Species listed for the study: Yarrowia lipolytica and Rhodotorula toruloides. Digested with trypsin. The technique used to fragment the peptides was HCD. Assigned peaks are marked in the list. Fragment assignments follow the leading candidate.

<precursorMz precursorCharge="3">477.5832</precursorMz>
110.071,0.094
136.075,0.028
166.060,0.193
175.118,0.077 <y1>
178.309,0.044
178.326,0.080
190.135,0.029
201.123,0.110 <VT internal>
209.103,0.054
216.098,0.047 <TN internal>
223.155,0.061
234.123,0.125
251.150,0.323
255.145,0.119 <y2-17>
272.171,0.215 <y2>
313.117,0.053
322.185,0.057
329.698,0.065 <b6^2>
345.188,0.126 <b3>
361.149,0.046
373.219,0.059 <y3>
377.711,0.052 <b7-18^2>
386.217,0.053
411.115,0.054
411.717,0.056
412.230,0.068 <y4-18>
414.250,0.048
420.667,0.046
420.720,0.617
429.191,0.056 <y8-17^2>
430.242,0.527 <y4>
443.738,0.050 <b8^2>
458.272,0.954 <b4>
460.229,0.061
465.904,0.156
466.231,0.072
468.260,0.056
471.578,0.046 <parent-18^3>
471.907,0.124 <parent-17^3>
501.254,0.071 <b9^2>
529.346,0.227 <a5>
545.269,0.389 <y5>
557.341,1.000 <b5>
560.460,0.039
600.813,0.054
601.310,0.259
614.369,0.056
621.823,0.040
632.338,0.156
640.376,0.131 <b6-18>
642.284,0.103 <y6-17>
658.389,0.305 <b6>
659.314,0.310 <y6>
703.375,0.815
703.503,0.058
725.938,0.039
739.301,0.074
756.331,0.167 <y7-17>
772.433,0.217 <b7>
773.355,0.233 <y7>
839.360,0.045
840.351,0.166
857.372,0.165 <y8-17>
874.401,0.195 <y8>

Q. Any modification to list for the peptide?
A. No, there is none to report.

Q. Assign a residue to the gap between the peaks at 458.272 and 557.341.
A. The spacing of 99.069 matches valine (V), whose residue mass is 99.068.

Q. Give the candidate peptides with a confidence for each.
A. RSTLVTNNDGTPR [near certain, 99%]

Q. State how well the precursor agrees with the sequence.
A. The m/z calculates to 477.5831, so the error is +0.3 ppm.

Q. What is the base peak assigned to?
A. It is b5 at m/z 557.341: the first 5 residues (RSTLV), charge 1+.

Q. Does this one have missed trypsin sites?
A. Count: 1. Location: after R1.